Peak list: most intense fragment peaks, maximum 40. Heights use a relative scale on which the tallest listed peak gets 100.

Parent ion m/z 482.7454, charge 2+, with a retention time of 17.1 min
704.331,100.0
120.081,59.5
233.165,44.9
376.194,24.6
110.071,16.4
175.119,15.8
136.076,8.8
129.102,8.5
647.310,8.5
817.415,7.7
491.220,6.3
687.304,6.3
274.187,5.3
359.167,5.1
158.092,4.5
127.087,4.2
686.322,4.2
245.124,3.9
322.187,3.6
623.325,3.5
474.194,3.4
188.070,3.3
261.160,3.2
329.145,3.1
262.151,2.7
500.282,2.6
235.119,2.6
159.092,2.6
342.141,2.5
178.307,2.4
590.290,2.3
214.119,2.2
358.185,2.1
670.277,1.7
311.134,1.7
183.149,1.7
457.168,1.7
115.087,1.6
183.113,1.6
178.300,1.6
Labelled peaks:
704.331: y7+
120.081: imm(F)
233.165: a2+
376.194: y3+
175.119: y1+
647.310: y6+
817.415: y8+
491.220: y4+
687.304: y7-NH3+
359.167: y3-NH3+
158.092: y1-NH3+
245.124: y2-NH3+
474.194: y4-NH3+
261.160: b2+
329.145: int VDN
262.151: y2+
590.290: y5+
214.119: int GGV
358.185: y3-H2O+
Sequence: FIGGVDNSR
Match confidence: 0.99
Formula: C41H65N13O14 | Theoretical neutral mass: 963.4774 Da | Error: -1.2 ppm | Explained intensity: 79% | Taxon: Scylla paramamosain | Neutral mass: 963.476 Da | Specificity: one end was not made by the enzyme

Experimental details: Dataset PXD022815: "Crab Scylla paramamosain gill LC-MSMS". The sample derives from Scylla paramamosain. The enzyme used for digestion was trypsin. Fragmentation was carried out by HCD, with Orbitrap Fusion Lumos as the instrument.